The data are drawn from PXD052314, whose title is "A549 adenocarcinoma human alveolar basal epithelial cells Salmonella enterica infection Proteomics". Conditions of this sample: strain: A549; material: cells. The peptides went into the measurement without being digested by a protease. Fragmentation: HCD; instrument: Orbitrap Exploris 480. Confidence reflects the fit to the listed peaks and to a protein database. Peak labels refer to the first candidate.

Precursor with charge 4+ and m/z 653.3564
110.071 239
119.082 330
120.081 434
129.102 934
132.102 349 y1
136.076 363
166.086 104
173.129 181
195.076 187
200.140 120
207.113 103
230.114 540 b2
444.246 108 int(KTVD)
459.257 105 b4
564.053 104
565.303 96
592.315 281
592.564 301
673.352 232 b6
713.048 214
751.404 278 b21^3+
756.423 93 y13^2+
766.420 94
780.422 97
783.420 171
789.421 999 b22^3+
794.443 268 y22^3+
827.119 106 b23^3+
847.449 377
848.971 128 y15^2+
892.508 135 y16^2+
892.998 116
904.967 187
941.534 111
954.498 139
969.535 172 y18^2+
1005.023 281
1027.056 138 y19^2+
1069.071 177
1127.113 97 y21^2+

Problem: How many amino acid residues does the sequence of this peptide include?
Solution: Residue count: 24.

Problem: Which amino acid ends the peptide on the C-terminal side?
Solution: That is leucine or isoleucine (L/I).

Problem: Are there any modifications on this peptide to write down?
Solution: No, none.

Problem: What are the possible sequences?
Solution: TQKTVDGPSGKLWRDGRGALQNII
ID confidence: very strong
Next best: none found

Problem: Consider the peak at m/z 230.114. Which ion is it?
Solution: The identity of the m/z 230.114 peak is b2: the first 2 residues (TQ), charge 1+.

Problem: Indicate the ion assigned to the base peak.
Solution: Ion: b22^3+. m/z: 789.421. Corresponds to the first 22 residues (TQKTVDGPSGKLWRDGRGALQN), charge 3+.

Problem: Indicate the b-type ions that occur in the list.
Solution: b2, b4, b6, b21, b22 and b23.

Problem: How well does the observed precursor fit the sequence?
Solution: The calculated m/z equals 653.3582; accordingly, the error equals -2.8 ppm.